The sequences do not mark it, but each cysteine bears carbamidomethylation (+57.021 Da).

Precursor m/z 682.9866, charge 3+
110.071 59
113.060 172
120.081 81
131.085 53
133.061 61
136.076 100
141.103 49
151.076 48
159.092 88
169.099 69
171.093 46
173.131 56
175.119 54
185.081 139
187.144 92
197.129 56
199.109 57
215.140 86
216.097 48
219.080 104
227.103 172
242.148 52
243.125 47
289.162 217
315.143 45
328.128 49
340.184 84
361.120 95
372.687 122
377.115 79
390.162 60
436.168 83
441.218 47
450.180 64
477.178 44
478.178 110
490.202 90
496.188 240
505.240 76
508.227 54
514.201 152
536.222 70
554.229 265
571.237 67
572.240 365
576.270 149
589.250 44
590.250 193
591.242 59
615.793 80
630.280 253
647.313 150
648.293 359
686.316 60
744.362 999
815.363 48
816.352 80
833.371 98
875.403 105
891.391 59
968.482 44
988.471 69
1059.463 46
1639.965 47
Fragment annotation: 175.119 y1 +R, 289.162 y2 +N, 505.240 y4 +TD, 576.270 y5 +A, 647.313 y6 +A, 744.362 y7 +P, 372.687 y7²⁺, 875.403 y8 +M, 988.471 y9 +I, 377.115 b3 +DM(+15.99)N, 490.202 b4 +L, 591.242 b5 +T, 833.371 b7 +LE, 1059.463 b9 +PE, 630.280 y6-NH3, 686.316 b6-H2O, 815.363 b7-H2O, 816.352 b7-NH3, 340.184 int. LEP
Peptide call: DM(+15.99)NLTLEPEIMPAATDNR
Match probability: 0.99
Mods: oxidation on M2
Elemental formula: C84H139N23O32S2
Theoretical neutral mass: 2045.9398 Da
Precursor mass error: -0.9 ppm
Bonds covered: 12 of 17
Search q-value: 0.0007
Source protein: Aminoacylase-1 (ACY1, Q03154)
Location: 333-350

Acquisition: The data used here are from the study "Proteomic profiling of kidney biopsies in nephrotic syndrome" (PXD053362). Sample origin: Homo sapiens. Sample details: material: laser-microdissected kidney biopsy tissue (FFPE); clinical group: idiopathic nephrotic syndrome. The protease used was trypsin. The fragmentation method was HCD, and the measurements were made on Orbitrap Exploris 480.